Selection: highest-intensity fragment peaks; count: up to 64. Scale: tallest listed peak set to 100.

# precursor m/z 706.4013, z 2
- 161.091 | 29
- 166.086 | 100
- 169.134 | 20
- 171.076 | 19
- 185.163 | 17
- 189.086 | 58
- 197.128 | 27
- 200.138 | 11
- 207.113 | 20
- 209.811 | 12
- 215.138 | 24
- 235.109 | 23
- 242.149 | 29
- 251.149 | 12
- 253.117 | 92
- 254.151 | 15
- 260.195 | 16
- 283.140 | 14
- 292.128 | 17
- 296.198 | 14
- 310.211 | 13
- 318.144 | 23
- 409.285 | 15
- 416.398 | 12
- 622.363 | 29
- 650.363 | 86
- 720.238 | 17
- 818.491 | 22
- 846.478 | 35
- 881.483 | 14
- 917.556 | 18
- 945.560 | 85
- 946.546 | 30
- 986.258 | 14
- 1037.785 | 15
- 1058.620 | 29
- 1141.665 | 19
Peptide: GTLQIHPVVITSF [0.99]
Modified residues: none
Formula: C66H106N16O18
Calculated monoisotopic mass: 1410.7871 Da
Matched intensity: 77%
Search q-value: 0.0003
Organism: Homo sapiens
Measured neutral mass: 1410.788 Da
Peak annotations:
166.086	y1
253.117	y2
650.363	b6
945.560	b9
189.086	int. TS
846.478	b8
242.149	int. LQ
622.363	a6
1058.620	b10
161.091	int. TS-CO
197.128	int. PV
215.138	int. TL
235.109	y2-H2O
818.491	a8
169.134	int. PV-CO
1141.665	b11-H2O
171.076	int. TS-H2O
917.556	a9
254.151	b3-H2O
296.198	int. PVV
881.483	y8-H2O
251.149	int. IH

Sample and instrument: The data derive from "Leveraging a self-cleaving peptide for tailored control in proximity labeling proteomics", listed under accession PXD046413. Taxon: Homo sapiens. Sample conditions: material: cells; extract: streptavidin pull-down of biotinylated proteins. Peptides were generated by digestion with trypsin. Spectra were acquired on Q Exactive HF. Processing: isotope clusters collapsed and converted to charge 1; other peaks left as measured.